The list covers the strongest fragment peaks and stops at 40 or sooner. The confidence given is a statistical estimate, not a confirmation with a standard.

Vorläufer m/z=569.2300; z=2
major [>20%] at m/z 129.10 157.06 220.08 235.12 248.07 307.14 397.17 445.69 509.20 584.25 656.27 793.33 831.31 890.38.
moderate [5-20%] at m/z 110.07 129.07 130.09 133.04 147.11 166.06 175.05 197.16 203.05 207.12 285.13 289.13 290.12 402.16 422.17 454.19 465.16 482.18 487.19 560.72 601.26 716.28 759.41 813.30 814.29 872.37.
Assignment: C(cam)SPHFSDC(cam)K
Match confidence: probable, 90%
PTMs: carbamidomethylation on C1 and carbamidomethylation on C8 | Elemental formula: C46H68N14O16S2 | Theoretical neutral mass: 1136.4379 Da | Error: +6.6 ppm | Bond coverage: 7 of 8 | Residues the ladder does not order: C1-S2
Annotation:
307.14: y2
656.27: y5
235.12: int. PH
890.38: y7
220.08: a2
397.17: y6 2+
129.10: y1-H2O
509.20: y4
445.69: y7 2+
584.25: int. PHFSD
793.33: y6
831.31: b7
248.07: b2
133.04: a1
147.11: y1
487.19: int. HFSD
482.18: b4
290.12: y2-NH3
289.13: y2-H2O
110.07: imm(H)
207.12: int. PH-CO
130.09: y1-NH3
716.28: b6
872.37: y7-H2O
813.30: b7-H2O
560.72: precursor-NH3 2+
285.13: int. HF
422.17: y3
454.19: a4

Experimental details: Sample origin: Homo sapiens. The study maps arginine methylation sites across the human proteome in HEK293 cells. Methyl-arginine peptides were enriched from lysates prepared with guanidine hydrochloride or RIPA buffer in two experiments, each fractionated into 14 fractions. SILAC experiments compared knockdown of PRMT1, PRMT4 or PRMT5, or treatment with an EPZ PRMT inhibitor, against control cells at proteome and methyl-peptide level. Sample details: strain: HEK293; material: cells; extract: total proteome; method: SILAC labelling; fraction: 11. Digested with trypsin. The data were collected using HCD fragmentation.